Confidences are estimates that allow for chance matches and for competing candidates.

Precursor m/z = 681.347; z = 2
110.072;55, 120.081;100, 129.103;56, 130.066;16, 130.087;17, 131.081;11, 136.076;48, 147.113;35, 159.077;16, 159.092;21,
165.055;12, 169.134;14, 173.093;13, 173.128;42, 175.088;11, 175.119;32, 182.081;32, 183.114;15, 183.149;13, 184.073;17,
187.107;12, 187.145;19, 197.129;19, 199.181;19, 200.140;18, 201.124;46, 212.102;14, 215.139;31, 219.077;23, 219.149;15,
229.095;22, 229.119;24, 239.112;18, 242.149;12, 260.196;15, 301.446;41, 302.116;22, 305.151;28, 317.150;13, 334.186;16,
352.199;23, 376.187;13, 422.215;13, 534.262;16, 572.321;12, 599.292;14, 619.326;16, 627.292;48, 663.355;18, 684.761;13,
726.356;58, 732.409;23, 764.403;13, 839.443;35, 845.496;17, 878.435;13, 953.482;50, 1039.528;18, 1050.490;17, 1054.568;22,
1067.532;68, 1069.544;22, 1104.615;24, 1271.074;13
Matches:
1. [Formyl]-YIANHVLNNLY: strong
Modified residues: formylation on the N-terminus
Explained intensity: 32%
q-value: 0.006
Protein's organism: Danio rerio
Precursor neutral mass: 1360.679 Da
What each peak is: 110.072 = Imm-H, 136.076 = Imm-Y, 182.081 = y1, 305.151 = b2, 376.187 = b3, 422.215 = internal-ANHV, 534.262 = b9²⁺, 599.292 = a5, 627.292 = b5, 726.356 = b6, 839.443 = b7, 953.482 = b8, 1039.528 = a9, 1050.490 = b9-NH3, 1067.532 = b9

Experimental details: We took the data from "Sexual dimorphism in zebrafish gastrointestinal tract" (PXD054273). The sample was sourced from Danio rerio. Protein cleavage by trypsin. Instrument and fragmentation method: Q Exactive HF, HCD.